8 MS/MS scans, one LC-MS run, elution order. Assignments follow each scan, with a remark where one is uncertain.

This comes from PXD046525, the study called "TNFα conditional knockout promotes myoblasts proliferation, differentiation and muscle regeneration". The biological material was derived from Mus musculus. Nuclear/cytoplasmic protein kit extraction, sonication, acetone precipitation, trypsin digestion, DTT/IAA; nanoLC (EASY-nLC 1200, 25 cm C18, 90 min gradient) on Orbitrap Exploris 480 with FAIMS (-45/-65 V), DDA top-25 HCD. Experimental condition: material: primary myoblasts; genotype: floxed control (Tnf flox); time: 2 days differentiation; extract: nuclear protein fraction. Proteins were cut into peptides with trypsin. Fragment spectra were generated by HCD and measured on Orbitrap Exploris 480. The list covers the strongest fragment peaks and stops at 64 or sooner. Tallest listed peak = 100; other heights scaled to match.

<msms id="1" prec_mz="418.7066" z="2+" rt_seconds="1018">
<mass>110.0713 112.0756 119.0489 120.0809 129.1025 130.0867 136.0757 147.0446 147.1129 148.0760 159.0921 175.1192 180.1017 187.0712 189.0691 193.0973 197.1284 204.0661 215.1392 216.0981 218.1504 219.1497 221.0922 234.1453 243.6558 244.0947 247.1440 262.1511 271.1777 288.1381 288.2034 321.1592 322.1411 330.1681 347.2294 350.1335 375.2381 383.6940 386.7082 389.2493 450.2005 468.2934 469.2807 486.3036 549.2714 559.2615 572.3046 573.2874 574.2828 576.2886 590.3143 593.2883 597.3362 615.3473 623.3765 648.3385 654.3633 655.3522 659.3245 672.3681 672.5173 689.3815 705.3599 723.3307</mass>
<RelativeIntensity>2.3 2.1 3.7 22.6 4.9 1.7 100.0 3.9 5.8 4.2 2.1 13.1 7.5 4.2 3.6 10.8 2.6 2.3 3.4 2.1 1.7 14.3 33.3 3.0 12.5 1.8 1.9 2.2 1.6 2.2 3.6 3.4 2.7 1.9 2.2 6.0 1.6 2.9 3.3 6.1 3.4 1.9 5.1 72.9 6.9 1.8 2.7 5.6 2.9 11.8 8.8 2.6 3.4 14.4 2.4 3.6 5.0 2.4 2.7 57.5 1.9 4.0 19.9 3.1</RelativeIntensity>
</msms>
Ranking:
1. MGVVECAK (very likely, 90%)
Residues the ladder does not order: none
Peak labels: y1-H2O 129.1025, y1-NH3 130.0867, y1 147.1129, b2 189.0691, y2 218.1504, b3 288.1381, y3 321.1592, y4 450.2005, y5 549.2714, y6 648.3385, y7 705.3599

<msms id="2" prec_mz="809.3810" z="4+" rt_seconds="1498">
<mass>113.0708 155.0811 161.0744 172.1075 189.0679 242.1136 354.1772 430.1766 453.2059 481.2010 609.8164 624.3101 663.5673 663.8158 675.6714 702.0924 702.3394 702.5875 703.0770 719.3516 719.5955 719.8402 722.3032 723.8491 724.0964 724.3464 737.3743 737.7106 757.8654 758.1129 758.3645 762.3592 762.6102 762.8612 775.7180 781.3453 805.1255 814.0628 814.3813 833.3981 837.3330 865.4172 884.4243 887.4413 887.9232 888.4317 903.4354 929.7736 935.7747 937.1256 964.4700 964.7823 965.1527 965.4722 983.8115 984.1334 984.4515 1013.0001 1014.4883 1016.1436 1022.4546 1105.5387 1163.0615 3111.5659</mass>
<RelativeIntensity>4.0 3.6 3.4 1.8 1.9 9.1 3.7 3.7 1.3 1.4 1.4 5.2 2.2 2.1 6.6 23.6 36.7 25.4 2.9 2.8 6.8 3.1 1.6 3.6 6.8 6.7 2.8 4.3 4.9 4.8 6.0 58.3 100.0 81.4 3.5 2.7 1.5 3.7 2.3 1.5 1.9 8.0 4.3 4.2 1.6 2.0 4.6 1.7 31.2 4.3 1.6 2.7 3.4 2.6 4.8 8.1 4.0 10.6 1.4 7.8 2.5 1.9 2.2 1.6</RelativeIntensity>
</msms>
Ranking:
1. GMPGSPGGPGN(+0.98)DGKPGPPGSQGESGRPGPPGPSGPR (likely, 75%)
2. GMPGSPGGPGNDGKPGPPGSQGESGRPGPPGPSGPR selected as M+1 (long shot, 5%)
3. another sequence or form (long shot, 20%)
Peak labels, assuming the first: a2 161.0744, b2 189.0679, int. PGS 242.1136, b5 430.1766, int. PGGPGN(+0.98) 481.2010, y13++ 609.8164, y20+++ 624.3101, y22+++ 675.6714, y24+++ 737.3743, y24+++ 13C 737.7106, y16-H2O++ 757.8654, y16-NH3++ 758.3645, y25+++ 775.7180, prec-NH3++++ 805.1255, y26+++ 814.0628, y28+++ 865.4172, y29+++ 884.4243, y19++ 887.4413, y30+++ 903.4354, y31+++ 935.7747, y21++ 964.4700, y32+++ 964.7823, y33+++ 983.8115, y22++ 1013.0001, y34+++ 1016.1436, y24++ 1105.5387, y25++ 1163.0615

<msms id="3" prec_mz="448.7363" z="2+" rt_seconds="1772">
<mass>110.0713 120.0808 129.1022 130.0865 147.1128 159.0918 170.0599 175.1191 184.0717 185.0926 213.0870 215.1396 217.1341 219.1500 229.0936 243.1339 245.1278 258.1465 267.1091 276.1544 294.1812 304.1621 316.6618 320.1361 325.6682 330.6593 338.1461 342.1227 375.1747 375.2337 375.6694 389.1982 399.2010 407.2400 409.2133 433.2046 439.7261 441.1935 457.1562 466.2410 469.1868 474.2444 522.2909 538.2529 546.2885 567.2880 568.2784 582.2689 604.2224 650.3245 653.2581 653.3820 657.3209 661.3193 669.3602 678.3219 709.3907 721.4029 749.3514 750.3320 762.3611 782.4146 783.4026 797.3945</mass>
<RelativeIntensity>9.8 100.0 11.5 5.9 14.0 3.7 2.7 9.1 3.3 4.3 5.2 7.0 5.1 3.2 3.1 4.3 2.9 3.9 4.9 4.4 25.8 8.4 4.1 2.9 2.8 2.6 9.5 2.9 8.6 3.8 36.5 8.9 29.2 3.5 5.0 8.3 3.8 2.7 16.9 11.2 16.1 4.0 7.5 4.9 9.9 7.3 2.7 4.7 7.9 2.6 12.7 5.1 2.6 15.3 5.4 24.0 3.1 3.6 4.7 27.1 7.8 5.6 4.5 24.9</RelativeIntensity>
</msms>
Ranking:
1. VFT(-18.01)TGFSR (very likely, 85%)
2. another sequence or form (long shot, 15%)
Residues the ladder does not order: G5-S7
Peak labels: imm F 120.0808, y1 175.1191, a2 219.1500, y2-NH3 245.1278, y6-H2O++ 316.6618, y6++ 325.6682, y7++ 399.2010, prec-H2O++ 439.7261, y4 466.2410, y5 567.2880, y6 650.3245, y7 797.3945

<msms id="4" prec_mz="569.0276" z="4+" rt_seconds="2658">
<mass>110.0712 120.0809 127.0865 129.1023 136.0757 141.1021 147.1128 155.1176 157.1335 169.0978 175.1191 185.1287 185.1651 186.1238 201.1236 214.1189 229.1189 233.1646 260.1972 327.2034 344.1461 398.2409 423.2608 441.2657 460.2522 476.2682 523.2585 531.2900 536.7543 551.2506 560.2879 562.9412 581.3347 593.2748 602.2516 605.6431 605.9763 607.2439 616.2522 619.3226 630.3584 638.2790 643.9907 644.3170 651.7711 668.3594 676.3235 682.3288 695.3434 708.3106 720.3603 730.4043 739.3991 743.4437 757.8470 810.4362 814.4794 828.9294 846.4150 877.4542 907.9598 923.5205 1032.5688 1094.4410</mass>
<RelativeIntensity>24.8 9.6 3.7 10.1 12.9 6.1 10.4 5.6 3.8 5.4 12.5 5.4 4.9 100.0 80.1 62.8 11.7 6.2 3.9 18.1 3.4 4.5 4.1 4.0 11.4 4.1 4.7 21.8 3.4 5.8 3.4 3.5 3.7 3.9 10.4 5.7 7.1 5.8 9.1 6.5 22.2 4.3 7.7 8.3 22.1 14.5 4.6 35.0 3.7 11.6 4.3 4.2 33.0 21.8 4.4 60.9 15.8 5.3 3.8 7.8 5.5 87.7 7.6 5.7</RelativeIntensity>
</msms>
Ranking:
1. N(+0.98)IDDGTSDRPYSHALVAGIDR (very likely, 95%)
Residues the ladder does not order: N1-I2, G5-T6, S7-S12, G18-D20
Peak labels: imm H 110.0712, imm Y 136.0757, y1 175.1191, a2 201.1236, b2 229.1189, b3 344.1461, y4 460.2522, y9++ 476.2682, y5 531.2900, y17+++ 605.6431, y17+++ 13C 605.9763, y6 630.3584, y18+++ 643.9907, y19+++ 682.3288, y7 743.4437, y8 814.4794, y15++ 828.9294, y17++ 907.9598

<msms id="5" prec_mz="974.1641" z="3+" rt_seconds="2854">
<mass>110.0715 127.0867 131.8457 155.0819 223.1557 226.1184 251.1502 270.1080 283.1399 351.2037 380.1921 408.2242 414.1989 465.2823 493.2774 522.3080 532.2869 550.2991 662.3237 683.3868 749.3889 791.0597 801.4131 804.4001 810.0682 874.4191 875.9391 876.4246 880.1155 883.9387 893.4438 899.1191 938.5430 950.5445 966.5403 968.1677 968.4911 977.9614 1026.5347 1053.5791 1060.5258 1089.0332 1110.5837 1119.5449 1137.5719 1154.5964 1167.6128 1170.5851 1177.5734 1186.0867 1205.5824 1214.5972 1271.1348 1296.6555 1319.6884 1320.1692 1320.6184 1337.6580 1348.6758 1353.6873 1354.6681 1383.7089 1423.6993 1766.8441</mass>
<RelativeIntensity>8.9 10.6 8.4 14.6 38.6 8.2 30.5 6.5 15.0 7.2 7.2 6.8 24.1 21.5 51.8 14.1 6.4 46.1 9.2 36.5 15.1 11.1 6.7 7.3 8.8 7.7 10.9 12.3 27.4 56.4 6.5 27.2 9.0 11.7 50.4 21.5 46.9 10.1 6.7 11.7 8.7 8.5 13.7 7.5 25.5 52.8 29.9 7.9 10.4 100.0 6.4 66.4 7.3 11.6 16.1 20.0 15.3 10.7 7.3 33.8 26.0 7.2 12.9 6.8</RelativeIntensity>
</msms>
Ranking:
1. GPAGPIGPPGPAGQP(+15.99)GDKGEGGSP(+15.99)GLP(+15.99)GIAGPR (long shot, 35%)
2. another sequence or form (likely, 65%)
Peak labels: a2 127.0867, b2 155.0819, b3 226.1184, b4 283.1399, b5 380.1921, int. P(+15.99)GDK 414.1989, a6 465.2823, b6 493.2774, a7 522.3080, b7-H2O 532.2869, b7 550.2991, y7 683.3868, b10 801.4131, b19-NH3++ 804.4001, y19++ 883.9387, y30+++ 899.1191, y10 966.5403, prec-H2O+++ 968.1677, prec-NH3+++ 968.4911, b23++ 977.9614, b13 1026.5347, y11 1053.5791, y23++ 1060.5258, y24++ 1089.0332, y12 1110.5837, b26++ 1119.5449, y25++ 1137.5719, b14 1154.5964, y13 1167.6128, y26-NH3++ 1177.5734, y26++ 1186.0867, y27-H2O++ 1205.5824, y27++ 1214.5972, y28++ 1271.1348, y14 1296.6555, y15 1353.6873, y31++ 1383.7089, y32-NH3++ 1423.6993, y19 1766.8441

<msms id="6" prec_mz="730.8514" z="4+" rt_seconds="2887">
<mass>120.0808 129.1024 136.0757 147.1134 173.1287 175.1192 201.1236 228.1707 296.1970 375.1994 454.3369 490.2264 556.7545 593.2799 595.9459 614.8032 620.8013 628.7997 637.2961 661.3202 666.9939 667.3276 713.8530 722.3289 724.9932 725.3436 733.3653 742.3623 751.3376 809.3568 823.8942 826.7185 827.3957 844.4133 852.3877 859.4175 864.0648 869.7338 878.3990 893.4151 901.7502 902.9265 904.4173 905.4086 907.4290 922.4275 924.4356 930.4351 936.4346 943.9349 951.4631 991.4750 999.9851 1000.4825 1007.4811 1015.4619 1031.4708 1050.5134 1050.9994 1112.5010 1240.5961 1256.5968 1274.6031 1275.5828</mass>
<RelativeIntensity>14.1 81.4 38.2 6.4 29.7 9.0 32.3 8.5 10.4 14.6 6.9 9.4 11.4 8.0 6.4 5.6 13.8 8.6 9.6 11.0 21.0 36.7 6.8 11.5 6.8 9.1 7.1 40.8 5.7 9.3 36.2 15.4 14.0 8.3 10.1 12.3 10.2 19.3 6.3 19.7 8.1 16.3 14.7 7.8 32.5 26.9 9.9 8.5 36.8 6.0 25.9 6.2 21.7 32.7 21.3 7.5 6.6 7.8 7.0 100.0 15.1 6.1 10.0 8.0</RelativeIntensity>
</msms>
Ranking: none found

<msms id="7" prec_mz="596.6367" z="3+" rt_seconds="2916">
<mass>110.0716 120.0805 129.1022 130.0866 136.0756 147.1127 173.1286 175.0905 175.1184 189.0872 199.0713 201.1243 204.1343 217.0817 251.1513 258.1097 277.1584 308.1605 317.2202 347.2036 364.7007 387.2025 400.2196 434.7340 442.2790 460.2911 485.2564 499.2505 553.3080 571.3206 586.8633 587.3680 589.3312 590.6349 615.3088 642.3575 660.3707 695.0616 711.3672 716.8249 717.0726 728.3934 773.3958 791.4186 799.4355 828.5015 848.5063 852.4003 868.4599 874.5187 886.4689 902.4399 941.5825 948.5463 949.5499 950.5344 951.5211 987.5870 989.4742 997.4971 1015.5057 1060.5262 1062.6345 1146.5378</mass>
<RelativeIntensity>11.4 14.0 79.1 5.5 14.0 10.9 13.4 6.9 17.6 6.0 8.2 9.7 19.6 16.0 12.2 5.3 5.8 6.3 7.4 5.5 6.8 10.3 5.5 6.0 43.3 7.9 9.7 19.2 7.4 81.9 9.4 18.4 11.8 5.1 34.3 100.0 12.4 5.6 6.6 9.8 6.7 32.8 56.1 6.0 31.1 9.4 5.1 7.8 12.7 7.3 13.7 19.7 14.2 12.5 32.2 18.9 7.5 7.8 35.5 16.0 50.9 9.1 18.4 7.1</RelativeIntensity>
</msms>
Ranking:
1. KTQEQLASEMAE(-18.01)LTAR (toss-up, 55%)
2. KTQEQLASEMAELT(-18.01)AR (long shot, 30%)
3. another sequence or form (long shot, 15%)
Peak labels, assuming the first: y1 175.1184, int. SE-CO 189.0872, int. SE-H2O 199.0713, int. SE 217.0817, int. QE 258.1097, y5-H2O++ 277.1584, b5++ 308.1605, y3 347.2036, b6++ 364.7007, y7++ 387.2025, b7++ 400.2196, b8-H2O++ 434.7340, y4-H2O 442.2790, y4 460.2911, b9-H2O++ 499.2505, y5-H2O 553.3080, y5 571.3206, prec-H2O+++ 590.6349, b5 615.3088, y6 642.3575, b6-NH3 711.3672, b6 728.3934, y7 773.3958, b7 799.4355, b8-H2O 868.4599, b8 886.4689, y8 902.4399, y9 989.4742, b9-H2O 997.4971, b9 1015.5057, b10 1146.5378

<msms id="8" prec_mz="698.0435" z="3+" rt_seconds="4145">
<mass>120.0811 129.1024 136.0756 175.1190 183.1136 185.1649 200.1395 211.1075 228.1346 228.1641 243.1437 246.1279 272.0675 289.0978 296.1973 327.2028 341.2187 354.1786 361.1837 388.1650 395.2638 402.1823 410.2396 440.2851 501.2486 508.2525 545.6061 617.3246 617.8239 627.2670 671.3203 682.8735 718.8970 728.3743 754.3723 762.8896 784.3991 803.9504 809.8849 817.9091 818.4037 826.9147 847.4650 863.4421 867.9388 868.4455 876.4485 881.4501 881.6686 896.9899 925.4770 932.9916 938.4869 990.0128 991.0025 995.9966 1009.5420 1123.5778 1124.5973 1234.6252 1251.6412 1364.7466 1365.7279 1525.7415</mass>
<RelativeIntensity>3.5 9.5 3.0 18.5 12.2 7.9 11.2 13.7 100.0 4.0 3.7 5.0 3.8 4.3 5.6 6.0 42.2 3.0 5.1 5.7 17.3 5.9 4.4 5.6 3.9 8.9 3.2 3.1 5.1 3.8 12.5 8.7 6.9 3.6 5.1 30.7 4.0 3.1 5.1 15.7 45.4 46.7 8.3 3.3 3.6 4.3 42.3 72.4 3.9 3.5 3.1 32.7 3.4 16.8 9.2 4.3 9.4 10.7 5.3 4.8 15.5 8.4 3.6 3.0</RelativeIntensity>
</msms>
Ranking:
1. LNLVQC(+57.02)IQNKPLYFADR (near certain, 99%)
Residues the ladder does not order: A15-D16
Peak labels: imm F 120.0811, imm Y 136.0756, y1 175.1190, a2 200.1395, b2-NH3 211.1075, b2 228.1346, int. NK 243.1437, int. QC(+57.02) 289.0978, int. NLV 327.2028, b3 341.2187, y3 361.1837, int. VQC(+57.02) 388.1650, int. QC(+57.02)I 402.1823, b4 440.2851, int. LVQC(+57.02) 501.2486, y4 508.2525, y10-H2O++ 617.3246, y5 671.3203, y11++ 682.8735, b6 728.3743, y12-NH3++ 754.3723, y12++ 762.8896, y6 784.3991, y13-H2O++ 817.9091, y13-NH3++ 818.4037, y13++ 826.9147, y7-H2O 863.4421, y14-NH3++ 867.9388, y14-NH3++ 13C 868.4455, y14++ 876.4485, y7 881.4501, y15++ 932.9916, y16++ 990.0128, y8 1009.5420, y9 1123.5778, y10-NH3 1234.6252, y10 1251.6412, y11 1364.7466